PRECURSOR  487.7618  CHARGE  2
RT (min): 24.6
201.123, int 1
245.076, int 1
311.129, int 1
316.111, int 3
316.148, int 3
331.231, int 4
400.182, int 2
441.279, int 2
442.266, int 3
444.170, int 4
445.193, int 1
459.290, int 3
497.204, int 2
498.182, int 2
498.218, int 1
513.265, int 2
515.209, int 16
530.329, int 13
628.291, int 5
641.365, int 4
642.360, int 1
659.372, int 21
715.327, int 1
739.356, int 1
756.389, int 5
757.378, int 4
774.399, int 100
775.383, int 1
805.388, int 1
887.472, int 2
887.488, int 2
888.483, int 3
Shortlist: {"DLSEAQLAK": 0.99}
Modified residues: none
Chemical formula: C41H71N11O16
Calculated monoisotopic mass: 973.5080 Da
Error: +1.0 ppm
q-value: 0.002
Protein: L-2-hydroxyglutarate dehydrogenase (NEF87_004179, A0ABY6HZL7)
Location: 381-389
Organism: Candidatus Lokiarchaeum
Neutral mass: 973.509 Da
Peptide ends: one end was not made by the enzyme
Explained peaks:
  659.372 y6
  530.329 y5
  757.378 b7
  331.231 y3
  641.365 y6-H2O
  316.148 b3
  459.290 y4
  442.266 y4-NH3
  441.279 y4-H2O
  498.218 b5-H2O
  201.123 a2
  445.193 b4
  739.356 b7-H2O

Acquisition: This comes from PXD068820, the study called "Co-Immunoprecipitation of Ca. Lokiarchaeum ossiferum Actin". Derived from Candidatus Lokiarchaeum ossiferum. Sample conditions: material: formaldehyde-crosslinked cell lysate; treatment: anti-Lokiactin antibody pull-down; extract: immunoprecipitation, on-bead digest. The sample was digested using trypsin. Data acquired on timsTOF HT.